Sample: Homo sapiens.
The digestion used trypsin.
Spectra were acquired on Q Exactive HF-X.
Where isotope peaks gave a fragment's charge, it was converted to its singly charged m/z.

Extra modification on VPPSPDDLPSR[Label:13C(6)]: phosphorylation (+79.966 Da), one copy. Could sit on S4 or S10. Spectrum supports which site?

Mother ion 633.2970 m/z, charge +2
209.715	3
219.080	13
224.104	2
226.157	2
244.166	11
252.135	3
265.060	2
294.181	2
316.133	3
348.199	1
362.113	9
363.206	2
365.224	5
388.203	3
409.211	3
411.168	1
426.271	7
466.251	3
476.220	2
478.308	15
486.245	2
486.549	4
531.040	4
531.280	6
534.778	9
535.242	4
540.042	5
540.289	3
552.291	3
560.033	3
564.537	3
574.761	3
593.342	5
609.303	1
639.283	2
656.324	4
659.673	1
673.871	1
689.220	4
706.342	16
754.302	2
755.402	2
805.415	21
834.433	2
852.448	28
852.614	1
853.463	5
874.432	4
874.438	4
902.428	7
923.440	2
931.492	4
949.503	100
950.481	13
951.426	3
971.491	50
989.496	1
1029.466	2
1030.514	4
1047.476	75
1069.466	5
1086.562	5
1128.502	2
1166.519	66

Evidence: y3 at 365.224, y4 at 478.308 and y7 at 805.415. Fits S4. Does not fit S10. Localized to S4: VPPS[Phospho]PDDLPSR[Label:13C(6)].

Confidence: 0.99
Matched peaks:
y10	1166.519
y9-98	971.491
y7	805.415
y4	478.308
y10-98^2+	534.778
PPS[Phospho] internal	362.113
y9	1069.466
y3	365.224
y5	593.342
y9^2+	535.242
y8-98	874.438
PPS[Phospho]PDD internal	689.220
y10-18^2+	574.761
b4-98	363.206
y9-98^2+	486.245
b3	294.181
y3-17	348.199